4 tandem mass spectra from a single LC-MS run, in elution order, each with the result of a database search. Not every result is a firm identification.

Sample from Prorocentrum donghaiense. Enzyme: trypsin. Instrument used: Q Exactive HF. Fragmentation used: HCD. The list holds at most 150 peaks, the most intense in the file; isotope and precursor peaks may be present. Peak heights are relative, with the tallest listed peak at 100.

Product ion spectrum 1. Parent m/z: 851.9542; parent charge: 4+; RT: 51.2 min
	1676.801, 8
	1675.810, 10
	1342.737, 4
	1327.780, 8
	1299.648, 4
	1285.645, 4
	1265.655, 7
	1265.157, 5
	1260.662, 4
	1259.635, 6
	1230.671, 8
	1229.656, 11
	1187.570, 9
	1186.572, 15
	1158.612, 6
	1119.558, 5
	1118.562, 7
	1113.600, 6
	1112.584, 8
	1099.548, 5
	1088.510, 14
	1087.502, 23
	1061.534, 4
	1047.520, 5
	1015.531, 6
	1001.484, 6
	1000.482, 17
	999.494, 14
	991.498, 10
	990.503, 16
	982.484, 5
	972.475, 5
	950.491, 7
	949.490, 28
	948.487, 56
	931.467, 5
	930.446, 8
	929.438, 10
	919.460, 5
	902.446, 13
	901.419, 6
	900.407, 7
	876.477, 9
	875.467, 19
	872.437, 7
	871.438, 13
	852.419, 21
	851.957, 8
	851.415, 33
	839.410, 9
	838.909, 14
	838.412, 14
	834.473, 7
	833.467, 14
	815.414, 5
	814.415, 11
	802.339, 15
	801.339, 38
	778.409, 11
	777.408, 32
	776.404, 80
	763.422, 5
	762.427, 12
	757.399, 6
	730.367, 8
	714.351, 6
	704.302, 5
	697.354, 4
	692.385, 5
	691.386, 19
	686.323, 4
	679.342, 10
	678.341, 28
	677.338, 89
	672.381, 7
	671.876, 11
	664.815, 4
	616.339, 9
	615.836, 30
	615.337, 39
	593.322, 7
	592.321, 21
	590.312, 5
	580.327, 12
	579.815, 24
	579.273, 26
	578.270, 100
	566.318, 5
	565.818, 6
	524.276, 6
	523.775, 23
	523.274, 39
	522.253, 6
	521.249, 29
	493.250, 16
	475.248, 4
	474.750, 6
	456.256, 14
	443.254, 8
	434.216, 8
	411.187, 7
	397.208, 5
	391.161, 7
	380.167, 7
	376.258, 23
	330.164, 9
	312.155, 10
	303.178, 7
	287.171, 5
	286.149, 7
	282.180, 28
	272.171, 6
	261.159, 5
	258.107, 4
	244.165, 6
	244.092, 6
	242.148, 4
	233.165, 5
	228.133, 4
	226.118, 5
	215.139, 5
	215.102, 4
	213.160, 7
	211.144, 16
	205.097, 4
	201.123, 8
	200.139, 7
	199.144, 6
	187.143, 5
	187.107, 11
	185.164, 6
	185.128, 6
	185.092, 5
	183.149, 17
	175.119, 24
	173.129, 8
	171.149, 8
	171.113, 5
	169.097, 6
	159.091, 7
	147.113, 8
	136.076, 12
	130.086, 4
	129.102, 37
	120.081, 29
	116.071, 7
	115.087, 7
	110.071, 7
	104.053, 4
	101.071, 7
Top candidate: NGAHLVVAADPLALVAAKP(ox)PSEFGADVVVGSMQR via the M+2 peak
How sure: 0.50
Also possible: NGAHLVVAADPLALVAAKPP(ox)SEFGADVVVGSMQR via the M+2 peak, 0.50
Fragment matches (best match): 578.270 y5; 677.338 y6; 776.404 y7; 948.487 b10; 615.337 b13^2; 523.274 b11^2; 777.408 y7 iso1; 615.836 b13^2 iso1; 120.081 imm F; 521.249 y4; 678.341 y6 iso1; 282.180 int PLA; 949.490 b10 iso1; 579.273 y5 iso1; 175.119 y1; 579.815 b12^2; 523.775 b11^2 iso1; 592.321 b6; 691.386 b7; 875.467 y8; 183.149 int PL-CO; 990.503 y9; 211.144 int PL; 493.250 b5; 833.467 b9; 762.427 b8; 187.107 int DV-CO; 778.409 y7 iso2; 1229.656 b13; 671.876 b14^2; 679.342 y6 iso2; 991.498 y9 iso1; 330.164 y6-H2O^2; 876.477 y8 iso1; 616.339 b13^2 iso2; 171.149 int VV-CO; 434.216 y3; 950.491 b10 iso2; 101.071 imm Q; 303.178 y2; 593.322 b6 iso1; 286.149 y2-NH3; 200.139 int AK; 1118.562 y11; 834.473 b9 iso1; 391.161 int FGAD; 672.381 b14^2 iso1; 380.167 b4; 110.071 imm H; 213.160 int LV; 1158.612 b12; 185.164 int LV-CO; 522.253 y4 iso1; 474.750 b10^2; 185.128 int LA; 524.276 b11^2 iso2; 199.144 int VV; 244.092 int GAD; 171.113 int VA; 692.385 b7 iso1; 397.208 int ADPL; 1119.558 y11 iso1; 931.467 b10-NH3; 185.092 int PS; 1342.737 b14; 242.148 int KP(ox); 475.248 b10^2 iso1; 1061.534 y10; 258.107 int AAD; 205.097 int FG; 215.102 int DV; 104.053 imm M

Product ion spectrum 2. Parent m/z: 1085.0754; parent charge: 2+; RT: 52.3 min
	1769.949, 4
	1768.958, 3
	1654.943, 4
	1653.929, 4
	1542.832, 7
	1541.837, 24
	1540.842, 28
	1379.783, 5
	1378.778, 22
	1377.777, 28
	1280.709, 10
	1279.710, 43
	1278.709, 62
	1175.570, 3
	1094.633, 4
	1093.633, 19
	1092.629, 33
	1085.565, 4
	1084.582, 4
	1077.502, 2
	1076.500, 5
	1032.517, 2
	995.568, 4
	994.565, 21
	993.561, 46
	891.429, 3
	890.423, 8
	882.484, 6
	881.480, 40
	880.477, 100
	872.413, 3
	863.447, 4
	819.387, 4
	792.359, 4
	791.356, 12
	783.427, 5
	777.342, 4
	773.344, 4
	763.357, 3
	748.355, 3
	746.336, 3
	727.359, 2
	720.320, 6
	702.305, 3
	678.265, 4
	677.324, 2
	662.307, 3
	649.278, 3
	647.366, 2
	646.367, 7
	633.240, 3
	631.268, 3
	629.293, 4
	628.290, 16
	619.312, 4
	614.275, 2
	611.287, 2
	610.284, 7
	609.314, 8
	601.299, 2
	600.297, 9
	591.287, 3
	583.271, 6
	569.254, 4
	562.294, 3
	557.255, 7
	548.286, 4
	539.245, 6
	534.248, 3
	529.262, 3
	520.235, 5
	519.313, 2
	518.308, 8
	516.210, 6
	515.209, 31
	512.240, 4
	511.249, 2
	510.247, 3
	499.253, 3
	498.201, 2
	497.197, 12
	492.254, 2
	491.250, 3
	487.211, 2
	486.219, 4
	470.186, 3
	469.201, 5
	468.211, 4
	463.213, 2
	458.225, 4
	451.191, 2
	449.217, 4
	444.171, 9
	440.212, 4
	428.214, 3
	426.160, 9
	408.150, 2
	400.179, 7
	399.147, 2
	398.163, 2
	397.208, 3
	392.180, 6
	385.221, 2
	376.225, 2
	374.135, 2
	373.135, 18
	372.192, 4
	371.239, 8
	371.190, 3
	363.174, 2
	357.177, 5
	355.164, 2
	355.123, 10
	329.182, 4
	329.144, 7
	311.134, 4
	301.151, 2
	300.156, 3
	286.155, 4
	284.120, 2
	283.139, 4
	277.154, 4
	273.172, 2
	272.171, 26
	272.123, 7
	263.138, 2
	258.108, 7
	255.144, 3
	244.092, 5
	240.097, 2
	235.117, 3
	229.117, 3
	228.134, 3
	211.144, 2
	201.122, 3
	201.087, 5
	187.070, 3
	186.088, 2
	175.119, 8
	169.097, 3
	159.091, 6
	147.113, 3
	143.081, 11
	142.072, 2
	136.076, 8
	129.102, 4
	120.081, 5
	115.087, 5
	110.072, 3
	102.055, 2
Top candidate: AAEGADIYVWVLPHQFVPR via the M+1 peak
How sure: 0.99
Elemental formula: C103H150N26O26
Monoisotopic mass: 2167.1215 Da
Matched intensity: 81%
Cleavages seen: 17 of 18
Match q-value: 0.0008
Fragment matches: 880.477 y7; 1278.709 y10; 993.561 y8; 1279.710 y10 iso1; 881.480 y7 iso1; 1092.629 y9; 515.209 b6; 1540.842 y12; 1377.777 y11; 272.171 y2; 1541.837 y12 iso1; 1378.778 y11 iso1; 994.565 y8 iso1; 1093.633 y9 iso1; 373.135 int EGAD; 628.290 b7; 497.197 b6-H2O; 791.356 b8; 143.081 b2; 1280.709 y10 iso2; 600.297 a7; 518.308 y4; 609.314 int PHQFV; 175.119 y1; 890.423 b9; 136.076 imm Y; 371.239 y3; 329.144 b4; 272.123 b3; 610.284 b7-H2O; 258.108 int AEG; 1542.832 y12 iso2; 400.179 b5; 646.367 y5; 516.210 b6 iso1; 159.091 imm W; 882.484 y7 iso2; 392.180 int DIY; 1379.783 y11 iso2; 783.427 y6; 357.177 int GADI; 244.092 int GAD; 1076.500 b10; 201.087 int AE; 120.081 imm F; 115.087 a2; 286.155 int VW; 773.344 b8-H2O; 1653.929 y13; 449.217 int YVW; 792.359 b8 iso1; 863.447 y7-NH3; 1094.633 y9 iso2; 629.293 b7 iso1; 311.134 b4-H2O; 1654.943 y13 iso1; 1769.949 y14 iso1; 277.154 int IY; 548.286 int YVWV; 995.568 y8 iso2; 891.429 b9 iso1; 255.144 y2-NH3; 201.122 int DI-CO; 1768.958 y14; 300.156 int ADI; 1175.570 b11; 187.070 int EG; 491.250 int DIYV; 235.117 int PH; 110.072 imm H; 229.117 int DI; 510.247 int PHQF; 872.413 b9-H2O; 763.357 a8; 1077.502 b10 iso1; 498.201 b6-H2O iso1; 385.221 int VWV; 273.172 y2 iso1; 611.287 b7-H2O iso1; 376.225 int IYV; 240.097 int AEG-H2O; 601.299 a7 iso1; 263.138 int YV; 374.135 int EGAD iso1; 511.249 int PHQF iso1; 211.144 int LP; 363.174 int PHQ; 301.151 a4; 487.211 a6; 647.366 y5 iso1; 102.055 imm E; 519.313 y4 iso1

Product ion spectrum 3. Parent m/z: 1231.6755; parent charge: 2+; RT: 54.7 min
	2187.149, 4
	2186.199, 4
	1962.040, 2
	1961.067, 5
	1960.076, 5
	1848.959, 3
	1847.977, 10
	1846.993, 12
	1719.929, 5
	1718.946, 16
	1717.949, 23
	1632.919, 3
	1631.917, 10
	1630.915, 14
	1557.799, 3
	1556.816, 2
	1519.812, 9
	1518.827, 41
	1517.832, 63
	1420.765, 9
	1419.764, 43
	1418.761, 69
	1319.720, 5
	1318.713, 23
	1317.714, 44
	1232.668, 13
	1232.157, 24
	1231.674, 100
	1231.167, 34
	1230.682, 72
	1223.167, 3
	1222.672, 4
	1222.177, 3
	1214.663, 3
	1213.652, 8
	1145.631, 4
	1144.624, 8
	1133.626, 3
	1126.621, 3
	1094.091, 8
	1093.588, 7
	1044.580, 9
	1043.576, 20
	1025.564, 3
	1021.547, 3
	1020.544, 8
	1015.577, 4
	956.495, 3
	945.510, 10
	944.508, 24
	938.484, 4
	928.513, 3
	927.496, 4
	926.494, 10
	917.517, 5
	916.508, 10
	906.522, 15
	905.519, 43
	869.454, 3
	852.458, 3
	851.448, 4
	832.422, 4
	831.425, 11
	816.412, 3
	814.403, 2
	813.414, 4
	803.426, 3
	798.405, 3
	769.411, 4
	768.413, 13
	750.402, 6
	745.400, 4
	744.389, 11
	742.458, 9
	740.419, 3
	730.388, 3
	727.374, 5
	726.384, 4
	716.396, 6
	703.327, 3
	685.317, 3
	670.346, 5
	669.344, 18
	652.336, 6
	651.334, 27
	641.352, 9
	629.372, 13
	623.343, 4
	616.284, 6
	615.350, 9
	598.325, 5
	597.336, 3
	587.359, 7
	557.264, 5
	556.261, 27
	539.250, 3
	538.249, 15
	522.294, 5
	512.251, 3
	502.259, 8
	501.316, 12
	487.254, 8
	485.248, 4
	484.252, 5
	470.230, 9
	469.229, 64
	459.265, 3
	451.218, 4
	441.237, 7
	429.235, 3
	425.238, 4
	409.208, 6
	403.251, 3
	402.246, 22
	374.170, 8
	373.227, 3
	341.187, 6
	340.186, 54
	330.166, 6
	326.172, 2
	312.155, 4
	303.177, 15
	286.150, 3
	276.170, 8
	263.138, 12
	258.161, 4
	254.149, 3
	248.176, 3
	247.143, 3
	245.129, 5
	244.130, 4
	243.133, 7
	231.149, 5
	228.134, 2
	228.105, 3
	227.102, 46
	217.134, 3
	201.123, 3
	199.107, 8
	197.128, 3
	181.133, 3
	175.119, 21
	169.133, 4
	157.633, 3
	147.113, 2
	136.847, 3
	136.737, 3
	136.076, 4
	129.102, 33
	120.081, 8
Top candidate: KFPELESIVTSPLDYLQVVQR via the M+1 peak
How sure: 0.99
Elemental formula: C113H181N27O34
Monoisotopic mass: 2460.3264 Da
Matched intensity: 74%
Cleavages seen: 18 of 20
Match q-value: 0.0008
Fragment matches: 1231.674 prec^2 iso1; 1418.761 y12; 469.229 int PELE; 1517.832 y13; 340.186 int PEL; 227.102 int PE; 1317.714 y11; 905.519 y7; 1419.764 y12 iso1; 1518.827 y13 iso1; 1231.167 prec^2; 556.261 int PELES; 944.508 b8; 1318.713 y11 iso1; 1717.949 y15; 402.246 y3; 175.119 y1; 1043.576 b9; 669.344 int PELESI; 1718.946 y15 iso1; 303.177 y2; 906.522 y7 iso1; 1630.915 y14; 629.372 y5; 501.316 y4; 1846.993 y16; 744.389 b6; 831.425 b7; 926.494 b8-H2O; 1631.917 y14 iso1; 945.510 b8 iso1; 916.508 a8; 1420.765 y12 iso2; 470.230 int PELE iso1; 615.350 b5; 1044.580 b9 iso1; 742.458 y6; 374.170 int FPE; 199.107 int PE-CO; 120.081 imm F; 276.170 b2; 1020.544 y8; 1213.652 b11-H2O; 1144.624 b10; 487.254 int FPEL; 1094.091 y19^2 iso1; 1093.588 y19^2; 243.133 int EL; 587.359 a5; 716.396 a6; 341.187 int PEL iso1; 330.166 int LES; 484.252 b4-H2O; 1961.067 y17 iso1; 245.129 int FP; 1960.076 y17; 670.346 int PELESI iso1; 598.325 b5-NH3; 1319.720 y11 iso2; 557.264 int PELES iso1; 917.517 a8 iso1; 258.161 b2-H2O; 813.414 b7-H2O; 832.422 b7 iso1; 927.496 b8-H2O iso1; 1145.631 b10 iso1; 312.155 int LES-H2O; 136.076 imm Y; 1015.577 a9; 726.384 b6-H2O; 228.105 int PE iso1; 803.426 a7; 217.134 int FP-CO; 1133.626 y9; 286.150 y2-NH3; 1214.663 b11-H2O iso1; 1021.547 y8 iso1; 429.235 int ESIV; 403.251 y3 iso1; 597.336 b5-H2O; 1025.564 b9-H2O; 248.176 a2; 1632.919 y14 iso2; 1126.621 b10-H2O; 201.123 int SI; 373.227 b3; 814.403 b7-NH3; 1556.816 b14; 228.134 int QV; 326.172 int PLD

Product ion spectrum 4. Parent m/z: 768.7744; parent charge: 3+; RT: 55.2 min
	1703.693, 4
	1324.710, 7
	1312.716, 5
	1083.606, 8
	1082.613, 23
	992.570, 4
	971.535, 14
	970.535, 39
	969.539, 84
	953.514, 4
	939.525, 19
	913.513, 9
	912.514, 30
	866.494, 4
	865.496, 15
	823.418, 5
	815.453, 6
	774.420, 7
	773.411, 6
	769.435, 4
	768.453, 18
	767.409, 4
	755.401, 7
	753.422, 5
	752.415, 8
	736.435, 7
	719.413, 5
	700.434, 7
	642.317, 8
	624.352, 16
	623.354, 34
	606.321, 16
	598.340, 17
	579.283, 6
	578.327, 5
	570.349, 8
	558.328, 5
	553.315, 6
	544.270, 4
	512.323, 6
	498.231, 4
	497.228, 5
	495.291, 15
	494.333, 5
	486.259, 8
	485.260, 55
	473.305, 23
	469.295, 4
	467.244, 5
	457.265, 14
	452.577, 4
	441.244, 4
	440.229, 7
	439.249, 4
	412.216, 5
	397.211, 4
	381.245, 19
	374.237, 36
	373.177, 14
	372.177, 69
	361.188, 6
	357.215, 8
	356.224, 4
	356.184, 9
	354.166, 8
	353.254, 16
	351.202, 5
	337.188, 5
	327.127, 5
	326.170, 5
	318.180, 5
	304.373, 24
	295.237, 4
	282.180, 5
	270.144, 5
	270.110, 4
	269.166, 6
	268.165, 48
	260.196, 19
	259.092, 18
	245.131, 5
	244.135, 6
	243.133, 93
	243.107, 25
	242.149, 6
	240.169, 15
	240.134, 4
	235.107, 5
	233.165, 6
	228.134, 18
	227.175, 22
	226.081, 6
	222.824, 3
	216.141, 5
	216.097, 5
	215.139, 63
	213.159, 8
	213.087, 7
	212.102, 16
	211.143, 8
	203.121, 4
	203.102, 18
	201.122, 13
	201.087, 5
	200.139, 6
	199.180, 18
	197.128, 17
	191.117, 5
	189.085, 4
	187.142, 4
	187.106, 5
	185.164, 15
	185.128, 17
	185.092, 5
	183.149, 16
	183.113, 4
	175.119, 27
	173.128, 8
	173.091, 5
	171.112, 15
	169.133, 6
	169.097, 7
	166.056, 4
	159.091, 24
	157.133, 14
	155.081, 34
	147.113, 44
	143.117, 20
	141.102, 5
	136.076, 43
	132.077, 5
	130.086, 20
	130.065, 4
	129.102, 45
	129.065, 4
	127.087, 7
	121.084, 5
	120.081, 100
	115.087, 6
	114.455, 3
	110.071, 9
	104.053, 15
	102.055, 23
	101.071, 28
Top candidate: LEELLPGIINQLGPDNLVNLK via the M+2 peak
How sure: 0.98
Elemental formula: C104H176N26O32
Monoisotopic mass: 2301.2944 Da
Matched intensity: 48%
Cleavages seen: 16 of 20
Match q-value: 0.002
Fragment matches: 243.133 b2; 969.539 y9; 372.177 b3; 215.139 a2; 485.260 b4; 268.165 int LPG; 129.102 y1-H2O; 147.113 y1; 970.535 y9 iso1; 374.237 y3; 912.514 y8; 101.071 imm Q; 1082.613 y10; 473.305 y4; 102.055 imm E; 130.086 y1-NH3; 381.245 int LLPG; 260.196 y2; 598.340 b5; 865.496 b8; 495.291 int PGIIN; 971.535 y9 iso2; 457.265 a4; 373.177 b3 iso1; 913.513 y8 iso1; 570.349 a5; 354.166 b3-H2O; 752.415 b7; 486.259 b4 iso1; 357.215 y3-NH3; 700.434 y6; 1324.710 y12; 815.453 y7; 244.135 b2 iso1; 269.166 int LPG iso1; 753.422 b7 iso1; 216.141 a2 iso1; 327.127 int PDN; 467.244 b4-H2O; 719.413 y13^2; 866.494 b8 iso1; 270.110 int GPD; 441.244 int NLVN